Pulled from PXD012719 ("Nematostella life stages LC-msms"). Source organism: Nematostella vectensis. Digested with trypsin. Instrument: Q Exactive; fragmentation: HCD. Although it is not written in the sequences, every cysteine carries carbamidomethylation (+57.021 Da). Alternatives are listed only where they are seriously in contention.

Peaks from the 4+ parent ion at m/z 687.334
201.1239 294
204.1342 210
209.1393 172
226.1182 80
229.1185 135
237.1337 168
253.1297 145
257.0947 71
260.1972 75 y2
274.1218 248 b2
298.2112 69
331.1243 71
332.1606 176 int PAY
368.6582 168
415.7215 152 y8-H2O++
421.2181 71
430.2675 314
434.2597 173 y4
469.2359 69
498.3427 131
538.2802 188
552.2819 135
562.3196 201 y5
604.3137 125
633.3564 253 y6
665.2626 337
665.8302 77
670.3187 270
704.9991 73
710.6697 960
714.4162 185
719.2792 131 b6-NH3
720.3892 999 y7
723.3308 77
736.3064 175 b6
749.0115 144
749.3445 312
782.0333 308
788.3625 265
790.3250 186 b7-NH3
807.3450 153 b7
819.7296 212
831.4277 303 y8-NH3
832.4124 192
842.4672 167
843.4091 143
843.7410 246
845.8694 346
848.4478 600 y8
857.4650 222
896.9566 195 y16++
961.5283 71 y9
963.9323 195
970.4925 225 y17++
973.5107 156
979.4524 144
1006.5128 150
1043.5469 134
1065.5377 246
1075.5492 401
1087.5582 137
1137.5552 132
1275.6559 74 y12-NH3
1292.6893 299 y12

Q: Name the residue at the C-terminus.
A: K, lysine.

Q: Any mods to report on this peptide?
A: No reportable modification.

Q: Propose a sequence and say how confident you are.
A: LCYNNAAFEENKPAYIQSAQSSIK
Reliability: very high

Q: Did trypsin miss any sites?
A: None.

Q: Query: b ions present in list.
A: b2, b6 and b7.

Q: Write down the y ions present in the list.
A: y2, y4, y5, y6, y7, y8, y9, y12, y16 and y17.